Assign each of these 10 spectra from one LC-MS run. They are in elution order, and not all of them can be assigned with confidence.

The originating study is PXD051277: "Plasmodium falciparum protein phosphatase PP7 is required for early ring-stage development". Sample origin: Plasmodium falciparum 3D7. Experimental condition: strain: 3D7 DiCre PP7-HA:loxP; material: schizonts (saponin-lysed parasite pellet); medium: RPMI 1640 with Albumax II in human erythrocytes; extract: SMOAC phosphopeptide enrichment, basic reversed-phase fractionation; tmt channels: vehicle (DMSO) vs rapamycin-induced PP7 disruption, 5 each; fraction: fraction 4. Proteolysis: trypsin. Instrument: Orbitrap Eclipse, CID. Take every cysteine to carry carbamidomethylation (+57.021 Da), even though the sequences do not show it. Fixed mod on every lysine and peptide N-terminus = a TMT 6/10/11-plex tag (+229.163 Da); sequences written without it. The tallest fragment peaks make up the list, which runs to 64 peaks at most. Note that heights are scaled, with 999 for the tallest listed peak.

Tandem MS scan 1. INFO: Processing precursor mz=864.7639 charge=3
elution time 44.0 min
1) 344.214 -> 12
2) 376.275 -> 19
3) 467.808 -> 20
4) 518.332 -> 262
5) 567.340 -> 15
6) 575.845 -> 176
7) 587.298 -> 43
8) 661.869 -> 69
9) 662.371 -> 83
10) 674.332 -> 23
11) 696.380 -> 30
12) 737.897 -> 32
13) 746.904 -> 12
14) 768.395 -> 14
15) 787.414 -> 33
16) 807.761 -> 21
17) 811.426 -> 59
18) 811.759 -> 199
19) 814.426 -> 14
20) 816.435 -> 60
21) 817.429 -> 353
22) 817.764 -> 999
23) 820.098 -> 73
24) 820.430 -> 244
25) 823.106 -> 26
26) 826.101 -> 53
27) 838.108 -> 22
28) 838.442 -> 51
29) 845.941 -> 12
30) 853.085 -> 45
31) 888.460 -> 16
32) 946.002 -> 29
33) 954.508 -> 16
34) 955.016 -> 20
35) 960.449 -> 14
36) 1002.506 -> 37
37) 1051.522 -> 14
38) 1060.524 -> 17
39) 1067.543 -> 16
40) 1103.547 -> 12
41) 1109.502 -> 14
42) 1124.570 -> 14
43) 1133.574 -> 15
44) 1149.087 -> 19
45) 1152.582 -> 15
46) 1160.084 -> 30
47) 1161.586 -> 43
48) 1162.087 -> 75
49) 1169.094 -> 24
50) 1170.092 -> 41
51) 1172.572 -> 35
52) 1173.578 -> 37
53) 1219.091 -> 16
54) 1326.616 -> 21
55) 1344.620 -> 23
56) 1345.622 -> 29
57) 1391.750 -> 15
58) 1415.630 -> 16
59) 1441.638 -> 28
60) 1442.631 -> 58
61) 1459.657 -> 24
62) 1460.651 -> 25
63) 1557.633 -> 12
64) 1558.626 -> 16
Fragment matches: y(1) = 376.275; y(4)²⁺ = 467.808; y(5)²⁺ = 518.332; y(6)²⁺ = 575.845; y(8)²⁺ = 661.869; b(1) = 344.214; b(3) = 587.298; b(4) = 674.332; b(5) = 787.414; b(6) = 888.460; b(7) = 1002.506; b(8) = 1103.547; b(12) = 1557.633; y(9)-H3PO4 = 1391.750; y(9)-H3PO4²⁺ = 696.380; y(10)-H3PO4²⁺ = 746.904; y(14)-H3PO4²⁺ = 954.508; b(9)-H3PO4 = 1172.572; b(11)-H3PO4 = 1344.620; b(12)-H3PO4 = 1459.657; y(8)²⁺ iso1 = 662.371; y(14)-H3PO4²⁺ iso1 = 955.016; b(9)-H3PO4 iso1 = 1173.578; b(11)-H3PO4 iso1 = 1345.622; b(12)-H3PO4 iso1 = 1460.651; b(12) iso1 = 1558.626
Leading candidate: NNESLTNTS[Phospho]GDDTSNKK
Match confidence: very strong

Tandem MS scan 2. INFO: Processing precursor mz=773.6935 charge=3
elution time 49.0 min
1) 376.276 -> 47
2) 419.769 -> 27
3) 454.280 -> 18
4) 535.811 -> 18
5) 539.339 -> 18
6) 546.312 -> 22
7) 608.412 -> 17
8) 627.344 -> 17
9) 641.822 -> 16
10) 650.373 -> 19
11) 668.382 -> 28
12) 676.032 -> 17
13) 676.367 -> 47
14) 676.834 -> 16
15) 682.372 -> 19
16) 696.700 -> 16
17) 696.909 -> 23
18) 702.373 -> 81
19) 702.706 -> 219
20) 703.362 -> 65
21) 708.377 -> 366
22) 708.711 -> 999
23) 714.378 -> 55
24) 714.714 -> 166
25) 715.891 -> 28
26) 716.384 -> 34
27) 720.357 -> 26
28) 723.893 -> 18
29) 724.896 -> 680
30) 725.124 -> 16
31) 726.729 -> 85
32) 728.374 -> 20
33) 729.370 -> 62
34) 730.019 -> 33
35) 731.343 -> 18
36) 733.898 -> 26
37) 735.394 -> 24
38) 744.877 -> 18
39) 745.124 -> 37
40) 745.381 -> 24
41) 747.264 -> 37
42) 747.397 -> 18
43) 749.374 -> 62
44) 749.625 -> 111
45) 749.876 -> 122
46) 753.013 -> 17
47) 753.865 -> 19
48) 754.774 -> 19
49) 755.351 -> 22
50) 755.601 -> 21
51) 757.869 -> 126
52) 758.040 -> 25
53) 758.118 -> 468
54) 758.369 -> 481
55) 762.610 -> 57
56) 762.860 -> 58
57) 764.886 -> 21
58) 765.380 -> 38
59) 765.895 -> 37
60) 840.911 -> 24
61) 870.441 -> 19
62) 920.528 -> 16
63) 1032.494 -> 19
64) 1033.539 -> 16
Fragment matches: y(1) = 376.276; y(2) = 539.339; y(3) = 668.382; y(5) = 870.441; b(3)²⁺ = 419.769; b(6)²⁺ = 641.822; y(3)-H2O = 650.373; b(4)-H3PO4²⁺ = 454.280; b(5)-H3PO4²⁺ = 535.811
Leading candidate: NKHS[Phospho]YNS[Phospho]SDEYK
Match confidence: moderate
Runners-up: NKHS[Phospho]YNSS[Phospho]DEYK [very weak]

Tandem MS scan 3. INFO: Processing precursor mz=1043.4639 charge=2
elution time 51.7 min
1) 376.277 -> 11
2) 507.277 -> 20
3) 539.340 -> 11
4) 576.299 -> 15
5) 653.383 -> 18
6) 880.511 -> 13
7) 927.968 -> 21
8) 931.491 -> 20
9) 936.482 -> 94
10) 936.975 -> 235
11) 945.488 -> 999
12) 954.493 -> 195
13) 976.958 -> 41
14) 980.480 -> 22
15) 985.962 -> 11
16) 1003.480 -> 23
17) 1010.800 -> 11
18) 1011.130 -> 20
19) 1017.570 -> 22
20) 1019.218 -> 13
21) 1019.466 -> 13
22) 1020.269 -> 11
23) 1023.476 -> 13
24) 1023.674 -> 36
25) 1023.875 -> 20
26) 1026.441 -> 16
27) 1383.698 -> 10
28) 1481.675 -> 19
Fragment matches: y(1) = 376.277; y(2) = 539.340; y(3) = 653.383; y(5) = 880.511; y(6) = 1017.570; b(2) = 507.277; y(10)-H3PO4 = 1481.675; b(3)-H3PO4 = 576.299
Leading candidate: NYS[Phospho]NNS[Phospho]HNINYK
Match confidence: strong

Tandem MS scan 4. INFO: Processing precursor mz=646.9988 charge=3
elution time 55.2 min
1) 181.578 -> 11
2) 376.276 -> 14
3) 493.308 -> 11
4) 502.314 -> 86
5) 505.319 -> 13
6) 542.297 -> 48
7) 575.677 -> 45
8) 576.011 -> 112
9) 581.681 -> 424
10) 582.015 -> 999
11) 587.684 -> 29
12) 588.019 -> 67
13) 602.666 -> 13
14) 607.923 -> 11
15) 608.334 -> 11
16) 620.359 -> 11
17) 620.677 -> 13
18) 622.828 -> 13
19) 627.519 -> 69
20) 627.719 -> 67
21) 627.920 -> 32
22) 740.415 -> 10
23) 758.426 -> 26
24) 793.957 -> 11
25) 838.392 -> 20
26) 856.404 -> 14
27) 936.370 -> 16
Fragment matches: y(1) = 376.276; y(2) = 505.319; y(5) = 856.404; b(5)²⁺ = 542.297; y(5)-H3PO4 = 758.426; y(5)-H2O = 838.392; b(5)-H3PO4²⁺ = 493.308
Leading candidate: LS[Phospho]SEKPSS[Phospho]EK
Match confidence: very weak
Runners-up: LSS[Phospho]EKPSS[Phospho]EK [very weak]; LS[Phospho]SEKPS[Phospho]SEK [very weak]; LSS[Phospho]EKPS[Phospho]SEK [very weak]

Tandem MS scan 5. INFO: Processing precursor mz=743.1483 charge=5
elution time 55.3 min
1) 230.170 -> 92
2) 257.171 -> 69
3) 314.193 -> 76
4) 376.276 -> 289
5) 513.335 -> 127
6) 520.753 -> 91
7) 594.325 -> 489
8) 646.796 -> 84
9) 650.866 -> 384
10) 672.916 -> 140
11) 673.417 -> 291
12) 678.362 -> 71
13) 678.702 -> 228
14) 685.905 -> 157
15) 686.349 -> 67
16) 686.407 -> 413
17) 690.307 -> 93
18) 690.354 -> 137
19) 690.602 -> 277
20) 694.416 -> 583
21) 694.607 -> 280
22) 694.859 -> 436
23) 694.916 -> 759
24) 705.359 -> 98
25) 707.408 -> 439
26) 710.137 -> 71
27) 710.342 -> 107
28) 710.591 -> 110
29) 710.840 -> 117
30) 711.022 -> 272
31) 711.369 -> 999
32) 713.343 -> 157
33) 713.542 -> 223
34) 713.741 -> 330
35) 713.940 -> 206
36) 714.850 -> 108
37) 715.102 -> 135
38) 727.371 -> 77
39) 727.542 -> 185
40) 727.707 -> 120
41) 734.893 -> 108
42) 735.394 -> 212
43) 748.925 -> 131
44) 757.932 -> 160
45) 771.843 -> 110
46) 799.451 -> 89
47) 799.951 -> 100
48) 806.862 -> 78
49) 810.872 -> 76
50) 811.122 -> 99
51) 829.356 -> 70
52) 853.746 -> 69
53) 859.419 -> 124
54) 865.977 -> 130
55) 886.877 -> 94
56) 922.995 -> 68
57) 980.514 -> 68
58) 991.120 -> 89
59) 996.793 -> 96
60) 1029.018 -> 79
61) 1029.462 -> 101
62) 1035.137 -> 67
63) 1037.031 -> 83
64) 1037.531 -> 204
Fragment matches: y(1) = 376.276; y(2) = 513.335; y(2)²⁺ = 257.171; y(3)²⁺ = 314.193; b(6)²⁺ = 594.325; b(7)²⁺ = 650.866; b(8)²⁺ = 707.408; b(9)²⁺ = 757.932; b(14)²⁺ = 1037.031; y(7)-NH3²⁺ = 520.753; y(9)-NH3²⁺ = 646.796; y(10)-NH3²⁺ = 690.307; b(9)-H2O²⁺ = 748.925; b(10)-H2O²⁺ = 799.451; whole tag = 230.170; b(10)-H2O²⁺ iso1 = 799.951; b(14)²⁺ iso1 = 1037.531
Leading candidate: KQENNDILTTNNNDY[Phospho]SHDNSNDNHK
Match confidence: weak
Runners-up: KQENNDILTTNNNDYSHDNS[Phospho]NDNHK [very weak]; KQENNDILTTNNNDYS[Phospho]HDNSNDNHK [very weak]

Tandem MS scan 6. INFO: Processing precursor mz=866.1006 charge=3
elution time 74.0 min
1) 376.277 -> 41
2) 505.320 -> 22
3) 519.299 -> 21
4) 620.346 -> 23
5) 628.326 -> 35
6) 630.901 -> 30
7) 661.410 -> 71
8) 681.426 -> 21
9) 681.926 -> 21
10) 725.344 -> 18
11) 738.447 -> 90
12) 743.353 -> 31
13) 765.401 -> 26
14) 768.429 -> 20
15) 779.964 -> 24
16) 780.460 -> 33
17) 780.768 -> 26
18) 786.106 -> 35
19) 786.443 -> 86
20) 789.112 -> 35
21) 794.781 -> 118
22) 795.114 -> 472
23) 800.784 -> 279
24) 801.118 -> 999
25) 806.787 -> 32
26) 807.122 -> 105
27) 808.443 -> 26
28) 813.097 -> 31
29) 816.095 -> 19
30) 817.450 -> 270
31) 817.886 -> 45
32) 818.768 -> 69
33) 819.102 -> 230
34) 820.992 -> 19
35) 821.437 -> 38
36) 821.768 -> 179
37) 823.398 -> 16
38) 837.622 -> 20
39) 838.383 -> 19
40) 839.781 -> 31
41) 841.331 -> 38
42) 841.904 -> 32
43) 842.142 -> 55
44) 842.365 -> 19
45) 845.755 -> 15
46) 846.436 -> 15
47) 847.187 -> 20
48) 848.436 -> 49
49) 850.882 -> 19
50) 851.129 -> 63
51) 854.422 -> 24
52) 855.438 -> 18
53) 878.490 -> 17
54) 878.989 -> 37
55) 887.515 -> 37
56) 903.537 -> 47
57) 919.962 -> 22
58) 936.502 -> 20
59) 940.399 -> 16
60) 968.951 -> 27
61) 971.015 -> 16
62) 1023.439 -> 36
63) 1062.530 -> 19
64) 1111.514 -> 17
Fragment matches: y(1) = 376.277; y(2) = 505.320; y(4) = 661.410; y(6) = 903.537; y(7)²⁺ = 630.901; y(8)²⁺ = 681.426; y(9)²⁺ = 738.447; y(11)²⁺ = 878.490; b(5) = 841.331; b(6) = 940.399; y(10)-H3PO4²⁺ = 779.964; b(4)-H3PO4 = 628.326; b(5)-H3PO4 = 743.353; b(7)-H3PO4 = 1023.439; b(10)-H2O²⁺ = 838.383; y(8)²⁺ iso1 = 681.926; y(10)-H3PO4²⁺ iso1 = 780.460
Leading candidate: NNTS[Phospho]DVT[Phospho]NTKIEGVEK
Match confidence: moderate
Runners-up: NNT[Phospho]SDVT[Phospho]NTKIEGVEK [very weak]

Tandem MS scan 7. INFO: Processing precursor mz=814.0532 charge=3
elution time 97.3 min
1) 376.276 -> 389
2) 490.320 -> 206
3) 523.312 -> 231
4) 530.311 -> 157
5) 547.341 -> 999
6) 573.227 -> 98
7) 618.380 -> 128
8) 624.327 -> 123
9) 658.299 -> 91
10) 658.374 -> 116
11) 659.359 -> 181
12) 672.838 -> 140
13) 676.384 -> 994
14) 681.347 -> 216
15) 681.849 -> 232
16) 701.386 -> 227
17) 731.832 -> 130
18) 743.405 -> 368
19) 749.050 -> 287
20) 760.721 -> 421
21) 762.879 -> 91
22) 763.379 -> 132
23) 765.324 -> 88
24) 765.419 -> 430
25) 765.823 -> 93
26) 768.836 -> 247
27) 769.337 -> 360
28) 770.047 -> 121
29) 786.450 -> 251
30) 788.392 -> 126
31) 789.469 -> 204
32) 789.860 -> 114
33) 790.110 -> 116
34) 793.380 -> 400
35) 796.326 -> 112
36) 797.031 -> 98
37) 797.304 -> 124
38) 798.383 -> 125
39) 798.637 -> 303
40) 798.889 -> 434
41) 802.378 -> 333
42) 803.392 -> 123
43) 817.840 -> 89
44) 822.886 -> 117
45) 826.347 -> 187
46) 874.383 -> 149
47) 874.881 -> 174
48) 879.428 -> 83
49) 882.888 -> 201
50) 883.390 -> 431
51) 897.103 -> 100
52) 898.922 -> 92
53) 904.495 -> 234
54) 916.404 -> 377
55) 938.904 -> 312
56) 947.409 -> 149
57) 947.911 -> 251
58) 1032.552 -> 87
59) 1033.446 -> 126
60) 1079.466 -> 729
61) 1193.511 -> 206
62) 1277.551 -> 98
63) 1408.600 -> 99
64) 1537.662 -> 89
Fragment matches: y(1) = 376.276; y(2) = 490.320; y(3) = 547.341; y(4) = 676.384; y(5) = 789.469; y(6) = 904.495; y(7) = 1032.552; y(9)²⁺ = 624.327; y(10)²⁺ = 681.347; y(11)²⁺ = 762.879; b(6) = 916.404; b(7) = 1079.466; b(8) = 1193.511; b(10) = 1408.600; y(3)-NH3 = 530.311; y(4)-H2O = 658.374; y(4)-NH3 = 659.359; y(10)-NH3²⁺ = 672.838; y(10)²⁺ iso1 = 681.849; y(11)²⁺ iso1 = 763.379
Leading candidate: SGS[Phospho]FDLYNTNQDIEGNK
Match confidence: moderate
Runners-up: S[Phospho]GSFDLYNTNQDIEGNK [very weak]

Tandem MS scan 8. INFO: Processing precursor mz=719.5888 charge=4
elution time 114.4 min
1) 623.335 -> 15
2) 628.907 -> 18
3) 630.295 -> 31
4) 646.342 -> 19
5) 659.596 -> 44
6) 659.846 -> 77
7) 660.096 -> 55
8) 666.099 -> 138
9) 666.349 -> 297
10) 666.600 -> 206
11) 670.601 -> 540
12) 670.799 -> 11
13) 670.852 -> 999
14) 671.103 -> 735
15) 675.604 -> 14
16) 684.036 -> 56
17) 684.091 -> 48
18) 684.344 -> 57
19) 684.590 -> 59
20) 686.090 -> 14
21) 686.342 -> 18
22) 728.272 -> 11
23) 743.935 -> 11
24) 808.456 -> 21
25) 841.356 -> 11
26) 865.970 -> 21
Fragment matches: y(8)²⁺ = 628.907; y(10)²⁺ = 743.935; y(11)²⁺ = 808.456; y(12)²⁺ = 865.970; y(13)³⁺ = 623.335; b(4) = 728.272; b(5) = 841.356; b(4)-H3PO4 = 630.295
Leading candidate: DTS[Phospho]DIS[Phospho]HDEDDLVVINRWK
Match confidence: weak
Runners-up: DT[Phospho]SDIS[Phospho]HDEDDLVVINRWK [very weak]

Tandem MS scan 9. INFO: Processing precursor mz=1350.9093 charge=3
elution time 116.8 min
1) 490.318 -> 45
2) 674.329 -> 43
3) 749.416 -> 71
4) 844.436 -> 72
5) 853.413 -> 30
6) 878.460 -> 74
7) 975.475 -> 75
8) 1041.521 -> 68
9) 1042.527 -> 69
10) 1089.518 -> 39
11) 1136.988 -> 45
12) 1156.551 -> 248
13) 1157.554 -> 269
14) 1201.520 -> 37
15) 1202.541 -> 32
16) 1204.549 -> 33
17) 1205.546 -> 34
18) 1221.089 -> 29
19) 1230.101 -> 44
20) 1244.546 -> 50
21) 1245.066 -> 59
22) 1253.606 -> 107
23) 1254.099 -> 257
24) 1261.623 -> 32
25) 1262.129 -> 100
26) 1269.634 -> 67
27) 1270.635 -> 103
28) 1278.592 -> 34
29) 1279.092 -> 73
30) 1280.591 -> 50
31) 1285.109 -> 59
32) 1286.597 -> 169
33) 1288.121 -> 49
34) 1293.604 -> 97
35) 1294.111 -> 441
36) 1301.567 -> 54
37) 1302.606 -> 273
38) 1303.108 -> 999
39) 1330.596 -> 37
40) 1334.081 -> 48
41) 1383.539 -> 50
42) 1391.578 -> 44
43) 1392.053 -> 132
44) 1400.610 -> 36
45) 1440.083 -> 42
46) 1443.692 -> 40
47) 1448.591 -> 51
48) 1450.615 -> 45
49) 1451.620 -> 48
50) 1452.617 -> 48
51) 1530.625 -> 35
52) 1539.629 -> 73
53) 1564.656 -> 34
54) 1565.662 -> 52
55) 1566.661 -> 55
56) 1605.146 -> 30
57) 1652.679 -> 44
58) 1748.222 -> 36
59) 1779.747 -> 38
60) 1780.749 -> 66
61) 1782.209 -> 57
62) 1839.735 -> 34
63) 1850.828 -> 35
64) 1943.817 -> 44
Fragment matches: y(2) = 490.318; y(4) = 749.416; y(5) = 878.460; y(6) = 1041.521; y(7) = 1156.551; y(8) = 1269.634; b(4) = 674.329; b(6) = 844.436; b(7) = 975.475; b(8) = 1089.518; b(9) = 1204.549; b(11) = 1450.615; b(12) = 1564.656; b(14) = 1779.747; b(10)-H2O = 1301.567; y(6) iso1 = 1042.527; y(7) iso1 = 1157.554; b(9) iso1 = 1205.546; y(8) iso1 = 1270.635; b(11) iso1 = 1451.620; b(11) iso2 = 1452.617; b(12) iso1 = 1565.662; b(12) iso2 = 1566.661; b(14) iso1 = 1780.749
Leading candidate: NTNDGLMNDDMNSQYDSENS[Phospho]NLIDYEQMNK
Match confidence: weak
Runners-up: NTNDGLMNDDMNSQYDS[Phospho]ENSNLIDYEQMNK [weak]; NTNDGLMNDDMNS[Phospho]QYDSENSNLIDYEQMNK [very weak]

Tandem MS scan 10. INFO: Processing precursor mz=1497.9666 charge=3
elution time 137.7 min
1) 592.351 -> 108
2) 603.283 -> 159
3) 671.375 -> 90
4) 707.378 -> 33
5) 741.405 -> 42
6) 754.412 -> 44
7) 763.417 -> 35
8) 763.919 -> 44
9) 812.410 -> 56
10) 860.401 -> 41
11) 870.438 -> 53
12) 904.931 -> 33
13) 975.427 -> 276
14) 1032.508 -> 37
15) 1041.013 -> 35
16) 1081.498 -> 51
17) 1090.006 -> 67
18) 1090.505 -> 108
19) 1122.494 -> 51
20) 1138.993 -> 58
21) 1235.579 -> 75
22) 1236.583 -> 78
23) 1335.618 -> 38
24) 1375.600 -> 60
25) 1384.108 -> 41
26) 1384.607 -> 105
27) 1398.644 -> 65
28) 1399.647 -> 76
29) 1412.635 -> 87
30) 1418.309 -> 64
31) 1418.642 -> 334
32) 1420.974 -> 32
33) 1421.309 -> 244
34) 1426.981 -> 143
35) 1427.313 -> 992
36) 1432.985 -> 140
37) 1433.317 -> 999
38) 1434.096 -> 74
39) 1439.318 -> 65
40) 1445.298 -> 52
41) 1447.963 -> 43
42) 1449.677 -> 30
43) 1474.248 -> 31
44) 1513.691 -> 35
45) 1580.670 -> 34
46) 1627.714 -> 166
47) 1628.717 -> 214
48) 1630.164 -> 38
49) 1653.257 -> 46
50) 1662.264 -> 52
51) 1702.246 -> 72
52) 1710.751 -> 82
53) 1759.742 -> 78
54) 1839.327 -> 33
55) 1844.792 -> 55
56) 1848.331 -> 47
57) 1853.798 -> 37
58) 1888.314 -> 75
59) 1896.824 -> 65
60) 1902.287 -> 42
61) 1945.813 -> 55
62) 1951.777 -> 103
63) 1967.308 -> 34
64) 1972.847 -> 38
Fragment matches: y(3) = 592.351; y(4) = 707.378; y(5) = 870.438; y(7)²⁺ = 671.375; y(9)²⁺ = 812.410; y(14)²⁺ = 1138.993; b(3) = 603.283; b(5) = 860.401; b(6) = 975.427; b(7) = 1122.494; b(8) = 1235.579; b(9) = 1398.644; b(11) = 1627.714; y(9)-H3PO4²⁺ = 763.417; y(14)-H3PO4²⁺ = 1090.006; y(19)-H3PO4²⁺ = 1384.108; y(9)-H3PO4²⁺ iso1 = 763.919; y(14)-H3PO4²⁺ iso1 = 1090.505; b(8) iso1 = 1236.583; y(19)-H3PO4²⁺ iso1 = 1384.607; b(9) iso1 = 1399.647; b(11) iso1 = 1628.717
Leading candidate: EEDAWDFLYNDNTEEDNQES[Phospho]DTT[Phospho]NKYDESK
Match confidence: weak
Runners-up: EEDAWDFLYNDNTEEDNQES[Phospho]DT[Phospho]TNKYDESK [very weak]